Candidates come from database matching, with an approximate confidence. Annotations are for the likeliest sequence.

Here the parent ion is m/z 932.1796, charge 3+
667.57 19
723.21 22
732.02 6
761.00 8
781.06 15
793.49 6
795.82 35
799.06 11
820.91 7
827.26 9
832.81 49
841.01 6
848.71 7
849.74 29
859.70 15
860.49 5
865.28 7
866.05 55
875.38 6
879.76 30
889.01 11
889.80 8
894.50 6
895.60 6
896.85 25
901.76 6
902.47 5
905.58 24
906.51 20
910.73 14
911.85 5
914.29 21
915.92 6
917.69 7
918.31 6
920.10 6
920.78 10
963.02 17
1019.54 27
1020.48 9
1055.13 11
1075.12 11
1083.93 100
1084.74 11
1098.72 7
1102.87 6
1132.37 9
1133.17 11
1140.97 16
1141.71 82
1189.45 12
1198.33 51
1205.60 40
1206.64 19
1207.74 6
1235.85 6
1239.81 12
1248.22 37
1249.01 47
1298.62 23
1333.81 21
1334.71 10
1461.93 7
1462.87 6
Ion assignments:
| m/z | ion |
|---|---|
| 905.58 | y8+ |
| 1019.54 | y9+ +N |
| 1205.60 | y10+ +W |
| 781.06 | y13++ +VQK |
| 849.74 | y14++ +H |
| 963.02 | y16++ +LI |
| 1055.13 | y18++ +GK |
| 1083.93 | y19++ +G |
| 799.06 | y21+++ +LD |
| 1248.22 | y22++ +T |
| 832.81 | y22+++ |
| 1333.81 | b13+ |
| 1461.93 | b14+ +Q |
| 795.82 | b15++ +K |
| 1102.87 | b20++ |
| 879.76 | b16-H2O++ |
| 667.57 | b13++ or y11++ |
| 1020.48 | y9+ M+1 |
| 1206.64 | y10+ M+1 |
| 1334.71 | b13+ M+1 |
| 1462.87 | b14+ M+1 |
Possible sequences: {"SLVTLDGGKLIHVQKWNGQETTLTR": 0.99}
PTMs: none
Calculated monoisotopic mass: 2793.5137 Da
Matched intensity: 46%
Bonds covered: 13 of 24
Protein match: Fatty acid-binding protein, heart (Fabp3, P11404)
Position in protein: 83-107
Protein's organism: Mus musculus
Neutral mass: 2793.517 Da

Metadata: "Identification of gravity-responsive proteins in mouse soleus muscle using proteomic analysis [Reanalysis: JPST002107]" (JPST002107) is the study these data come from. The sample was sourced from Mus musculus. The digestion used trypsin. Note that the data were acquired on LTQ Orbitrap Elite with CID fragmentation. MS2 resolution: low (0.5 m/z tolerance).